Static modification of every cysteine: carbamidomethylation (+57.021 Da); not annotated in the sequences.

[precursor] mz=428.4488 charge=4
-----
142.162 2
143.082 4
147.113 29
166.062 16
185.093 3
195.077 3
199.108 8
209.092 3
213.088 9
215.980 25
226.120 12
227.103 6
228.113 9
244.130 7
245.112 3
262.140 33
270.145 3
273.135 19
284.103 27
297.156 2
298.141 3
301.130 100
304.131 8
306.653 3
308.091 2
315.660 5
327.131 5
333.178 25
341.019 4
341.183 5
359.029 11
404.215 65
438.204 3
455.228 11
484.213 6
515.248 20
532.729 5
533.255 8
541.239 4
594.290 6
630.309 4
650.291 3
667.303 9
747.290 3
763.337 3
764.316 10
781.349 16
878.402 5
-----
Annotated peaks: internal AA at 143.082, y1 at 147.113, internal PD-CO at 185.093, internal PE-CO at 199.108, internal PE-H2O at 209.092, internal PD at 213.088, internal PE at 227.103, y2-H2O at 244.130, y2-NH3 at 245.112, y2 at 262.140, a2 at 273.135, internal PEA at 298.141, b2 at 301.130, y6-H2O 2+ at 306.653, y6 2+ at 315.660, internal NPD at 327.131, y3 at 333.178, internal PDK at 341.183, y4 at 404.215, internal PDKN at 455.228, b8 2+ at 484.213, y5-H2O at 515.248, b9-NH3 2+ at 532.729, y5 at 533.255, b9 2+ at 541.239, y6 at 630.309, internal PDKNPD at 667.303
Candidates:
#1 YHPDKNPDNPEAADK (prob. 0.99)
Modifications: none
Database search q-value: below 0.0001
Protein: DnaJ homolog subfamily C member 5 (DNAJC5, Q29455)
Organism: Bos taurus
Residues whose order the peaks leave open: Y1-H2, P3-D8

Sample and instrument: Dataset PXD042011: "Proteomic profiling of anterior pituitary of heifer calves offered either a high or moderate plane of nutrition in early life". This one is from Bos taurus. Experimental condition: material: anterior pituitary; time: 21 weeks of age. Protease for the digest: trypsin. Spectra from Q Exactive HF, fragmentation method HCD.